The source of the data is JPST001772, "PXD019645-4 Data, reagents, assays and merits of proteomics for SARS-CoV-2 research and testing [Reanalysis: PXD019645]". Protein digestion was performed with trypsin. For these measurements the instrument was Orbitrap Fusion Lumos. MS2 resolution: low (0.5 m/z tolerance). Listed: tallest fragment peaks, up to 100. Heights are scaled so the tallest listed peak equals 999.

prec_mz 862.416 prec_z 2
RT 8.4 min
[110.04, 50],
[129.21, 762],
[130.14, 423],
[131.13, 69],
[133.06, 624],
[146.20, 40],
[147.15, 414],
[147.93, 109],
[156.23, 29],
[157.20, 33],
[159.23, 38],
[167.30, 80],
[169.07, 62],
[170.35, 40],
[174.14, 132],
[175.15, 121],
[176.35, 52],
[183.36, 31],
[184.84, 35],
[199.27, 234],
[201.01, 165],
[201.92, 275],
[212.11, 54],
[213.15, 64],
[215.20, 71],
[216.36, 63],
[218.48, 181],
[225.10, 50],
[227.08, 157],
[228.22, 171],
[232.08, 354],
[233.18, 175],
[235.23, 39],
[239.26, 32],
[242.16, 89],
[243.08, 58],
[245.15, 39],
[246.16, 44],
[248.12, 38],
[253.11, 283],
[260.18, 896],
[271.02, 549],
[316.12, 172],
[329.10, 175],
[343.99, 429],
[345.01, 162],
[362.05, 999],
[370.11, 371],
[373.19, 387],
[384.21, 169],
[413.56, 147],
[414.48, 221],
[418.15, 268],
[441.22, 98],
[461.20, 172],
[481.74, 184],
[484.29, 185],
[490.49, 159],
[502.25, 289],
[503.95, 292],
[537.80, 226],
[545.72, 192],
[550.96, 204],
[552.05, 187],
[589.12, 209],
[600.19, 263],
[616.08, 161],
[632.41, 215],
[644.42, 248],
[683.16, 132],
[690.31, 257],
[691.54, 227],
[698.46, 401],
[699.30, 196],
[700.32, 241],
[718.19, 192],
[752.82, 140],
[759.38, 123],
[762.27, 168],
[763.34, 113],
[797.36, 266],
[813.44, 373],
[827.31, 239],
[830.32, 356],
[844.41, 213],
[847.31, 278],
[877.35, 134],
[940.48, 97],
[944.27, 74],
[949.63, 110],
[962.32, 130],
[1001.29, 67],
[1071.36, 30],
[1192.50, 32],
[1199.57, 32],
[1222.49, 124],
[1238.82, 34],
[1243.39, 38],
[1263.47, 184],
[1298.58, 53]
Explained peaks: {"y1": 147.15, "a2": 174.14, "b2": 201.92, "y2-H2O": 242.16, "y2": 260.18, "b3-H2O": 343.99, "b3": 362.05, "y3": 373.19, "b4": 461.20, "b8^2": 481.74, "y4-H2O": 484.29, "y4": 502.25, "y8^2": 503.95, "b5": 589.12, "y10^2": 632.41, "a6": 690.31, "b6-H2O": 700.32, "b6": 718.19, "y6 or y12^2": 762.27, "b7-NH3": 830.32, "b7": 847.31, "y7": 877.35, "b8-H2O": 944.27, "b8": 962.32, "b10": 1222.49, "y10": 1263.47}
Potential peptides:
1) NSC[Carbamidomethyl]VKEEDM[Oxidation]LELLK [99%]
Mods: carbamidomethylation on C3 and oxidation on M9
Molecular formula: C71H122N18O27S2
Theoretical neutral mass: 1722.8168 Da
Explained intensity: 38%
Backbone bonds with an ion: 11 of 13
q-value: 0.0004
Order taken from the database: N1-S2, M9-L10